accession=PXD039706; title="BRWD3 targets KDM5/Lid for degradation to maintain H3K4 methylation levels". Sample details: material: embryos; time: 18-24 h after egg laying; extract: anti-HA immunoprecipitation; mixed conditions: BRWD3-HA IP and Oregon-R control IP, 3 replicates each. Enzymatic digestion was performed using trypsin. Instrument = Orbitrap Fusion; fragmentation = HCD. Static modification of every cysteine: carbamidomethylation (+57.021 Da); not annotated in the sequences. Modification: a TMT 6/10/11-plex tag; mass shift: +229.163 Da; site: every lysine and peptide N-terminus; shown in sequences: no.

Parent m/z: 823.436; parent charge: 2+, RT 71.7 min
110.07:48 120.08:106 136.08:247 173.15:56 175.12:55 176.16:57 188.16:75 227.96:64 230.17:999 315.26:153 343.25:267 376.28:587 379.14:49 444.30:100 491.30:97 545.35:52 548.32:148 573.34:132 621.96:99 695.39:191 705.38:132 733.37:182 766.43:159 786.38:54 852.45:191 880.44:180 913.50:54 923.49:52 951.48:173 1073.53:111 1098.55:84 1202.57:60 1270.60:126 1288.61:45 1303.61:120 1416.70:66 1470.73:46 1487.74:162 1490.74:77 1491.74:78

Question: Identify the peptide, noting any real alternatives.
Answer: {"LTECFAFGDK": "confident"}

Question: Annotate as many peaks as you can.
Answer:
376.28 y1
491.30 y2
548.32 y3
695.39 y4
766.43 y5
913.50 y6
1073.53 y7
1202.57 y8
1303.61 y9
343.25 b1
444.30 b2
573.34 b3
733.37 b4
880.44 b5
951.48 b6
1098.55 b7
1270.60 b9
315.26 a1
545.35 a3
705.38 a4
852.45 a5
923.49 a6
379.14 internal CFA
120.08 imm F
230.17 whole tag

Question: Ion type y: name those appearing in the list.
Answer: y1, y2, y3, y4, y5, y6, y7, y8 and y9.

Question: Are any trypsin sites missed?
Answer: No missed sites.